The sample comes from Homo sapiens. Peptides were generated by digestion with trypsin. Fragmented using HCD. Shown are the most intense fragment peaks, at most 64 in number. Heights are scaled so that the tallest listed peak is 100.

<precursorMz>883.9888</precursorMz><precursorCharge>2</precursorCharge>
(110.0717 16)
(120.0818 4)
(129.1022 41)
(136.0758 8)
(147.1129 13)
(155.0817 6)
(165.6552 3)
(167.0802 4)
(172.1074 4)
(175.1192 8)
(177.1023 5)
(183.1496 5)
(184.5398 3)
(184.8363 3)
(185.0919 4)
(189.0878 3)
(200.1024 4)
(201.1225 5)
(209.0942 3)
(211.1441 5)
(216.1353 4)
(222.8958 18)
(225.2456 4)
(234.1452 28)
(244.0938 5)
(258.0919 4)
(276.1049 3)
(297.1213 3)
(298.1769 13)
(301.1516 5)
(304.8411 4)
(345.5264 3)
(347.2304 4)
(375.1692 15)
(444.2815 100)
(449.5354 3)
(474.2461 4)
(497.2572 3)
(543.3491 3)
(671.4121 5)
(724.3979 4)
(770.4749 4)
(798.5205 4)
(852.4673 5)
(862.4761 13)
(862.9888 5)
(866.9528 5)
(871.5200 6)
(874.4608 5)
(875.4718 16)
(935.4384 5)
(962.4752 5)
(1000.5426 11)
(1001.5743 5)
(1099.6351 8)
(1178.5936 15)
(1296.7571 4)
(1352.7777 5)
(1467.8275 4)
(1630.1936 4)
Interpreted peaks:
mz,ion
147.1129,y1 +K
234.1452,y2 +S
347.2304,y3 +L
444.2815,y4 +P
543.3491,y5 +V
671.4121,y6 +Q
770.4749,y7 +V
871.5200,y8 +T
1099.6351,y10 +VE
1352.7777,y13 +GPV
172.1074,b1 +(carb)-K
301.1516,b2 +E
129.1022,y1-H2O
216.1353,y2-H2O
875.4718,parent-NH3(2+)
155.0817,internal-GP
183.1496,internal-PL-CO
201.1225,internal-TV
211.1441,internal-PL
244.0938,internal-EN
298.1769,internal-PLS
Leading candidate: (carb)-KENGPVVETVQVPLSK [secure, 99%]
Matched intensity: 56%; Bond coverage: 12 of 15; From protein: Polyribonucleotide nucleotidyltransferase 1, mitochondrial (PNPT1, Q8TCS8); Residues: 601-616; Neutral mass: 1765.963 Da; Order not shown by the fragments: G4-V6, V7-E8